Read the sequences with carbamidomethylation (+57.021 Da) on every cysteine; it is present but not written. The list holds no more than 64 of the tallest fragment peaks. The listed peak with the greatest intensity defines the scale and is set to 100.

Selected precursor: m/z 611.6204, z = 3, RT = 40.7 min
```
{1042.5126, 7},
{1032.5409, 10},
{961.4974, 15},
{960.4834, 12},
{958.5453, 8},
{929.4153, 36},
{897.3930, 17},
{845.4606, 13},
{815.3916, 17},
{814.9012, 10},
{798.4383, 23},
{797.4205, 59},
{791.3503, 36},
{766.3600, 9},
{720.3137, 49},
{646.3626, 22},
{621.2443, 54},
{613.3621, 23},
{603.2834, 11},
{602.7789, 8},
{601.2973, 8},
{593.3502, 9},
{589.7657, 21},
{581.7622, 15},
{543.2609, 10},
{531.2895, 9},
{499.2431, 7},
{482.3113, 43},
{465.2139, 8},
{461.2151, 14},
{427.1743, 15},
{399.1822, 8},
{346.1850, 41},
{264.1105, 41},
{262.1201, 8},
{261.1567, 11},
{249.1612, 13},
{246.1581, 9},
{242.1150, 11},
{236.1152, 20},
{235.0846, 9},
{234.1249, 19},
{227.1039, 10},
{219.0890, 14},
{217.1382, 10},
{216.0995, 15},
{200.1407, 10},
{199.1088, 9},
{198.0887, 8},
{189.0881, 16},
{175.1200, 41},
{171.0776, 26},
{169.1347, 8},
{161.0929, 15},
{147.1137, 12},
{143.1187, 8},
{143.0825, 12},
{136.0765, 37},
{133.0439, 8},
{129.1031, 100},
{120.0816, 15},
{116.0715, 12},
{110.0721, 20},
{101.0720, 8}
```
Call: YLSHEQGNIAVCDGNR
Certainty: 90%
Competing matches: none
Modifications: only the fixed ones
Formula: C75H117N25O27S
Monoisotopic mass: 1831.8271 Da
Precursor error: +6.7 ppm
Share of listed intensity explained: 31%
Bond coverage: 7 of 15
Residues whose order the peaks leave open: Y1-N8, G14-N15
Fragment ions: {"175.1200": "y1 +R", "346.1850": "y3 +GN", "461.2151": "y4 +D", "621.2443": "y5 +C", "720.3137": "y6 +V", "791.3503": "y7 +A", "929.4153": "b8", "465.2139": "b8^2+", "399.1822": "b7-18^2+", "249.1612": "a2", "101.0720": "Q immonium", "110.0721": "H immonium", "133.0439": "C(cam) immonium", "136.0765": "Y immonium"}

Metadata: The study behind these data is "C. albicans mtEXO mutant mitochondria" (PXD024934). Biological source: Candida albicans. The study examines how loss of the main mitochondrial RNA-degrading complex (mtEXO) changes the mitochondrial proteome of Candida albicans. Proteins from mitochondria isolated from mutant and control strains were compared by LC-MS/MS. Sample details: material: isolated mitochondria; extract: FASP trypsin digest. The proteins underwent trypsin digestion. MS instrument: LTQ Orbitrap Elite | fragmentation: HCD.